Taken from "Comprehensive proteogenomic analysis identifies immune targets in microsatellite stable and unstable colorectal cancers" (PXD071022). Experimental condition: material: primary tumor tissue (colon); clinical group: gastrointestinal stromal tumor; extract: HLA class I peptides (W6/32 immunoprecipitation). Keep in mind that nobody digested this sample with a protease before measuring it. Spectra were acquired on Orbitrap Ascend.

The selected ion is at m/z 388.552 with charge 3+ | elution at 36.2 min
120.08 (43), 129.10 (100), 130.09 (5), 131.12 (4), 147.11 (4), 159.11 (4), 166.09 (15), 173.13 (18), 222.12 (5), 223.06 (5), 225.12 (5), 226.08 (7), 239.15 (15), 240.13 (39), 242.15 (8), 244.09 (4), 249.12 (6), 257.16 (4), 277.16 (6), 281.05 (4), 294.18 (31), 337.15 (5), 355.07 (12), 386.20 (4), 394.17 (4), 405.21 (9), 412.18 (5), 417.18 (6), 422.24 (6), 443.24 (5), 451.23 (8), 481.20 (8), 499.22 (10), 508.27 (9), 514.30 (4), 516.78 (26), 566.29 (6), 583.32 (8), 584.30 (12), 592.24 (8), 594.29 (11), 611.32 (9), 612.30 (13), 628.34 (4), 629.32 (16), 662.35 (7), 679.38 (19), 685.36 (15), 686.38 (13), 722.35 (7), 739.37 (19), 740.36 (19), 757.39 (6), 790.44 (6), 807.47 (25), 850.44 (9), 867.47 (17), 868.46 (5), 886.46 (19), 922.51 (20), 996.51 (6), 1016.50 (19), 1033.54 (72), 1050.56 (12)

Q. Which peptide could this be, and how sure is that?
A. {"IQDKGSIQKF": "99%"}

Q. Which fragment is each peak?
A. 166.09 (y1), 294.18 (y2), 422.24 (y3), 679.38 (y6), 807.47 (y7), 922.51 (y8), 1050.56 (y9), 242.15 (b2), 629.32 (b6), 277.16 (y2-NH3), 405.21 (y3-NH3), 662.35 (y6-NH3), 790.44 (y7-NH3), 1033.54 (y9-NH3), 516.78 (y9-H2O^2), 225.12 (b2-NH3), 611.32 (b6-H2O), 612.30 (b6-NH3), 244.09 (internal-QD), 257.16 (internal-QK), 386.20 (internal-GSIQ), 120.08 (imm(F))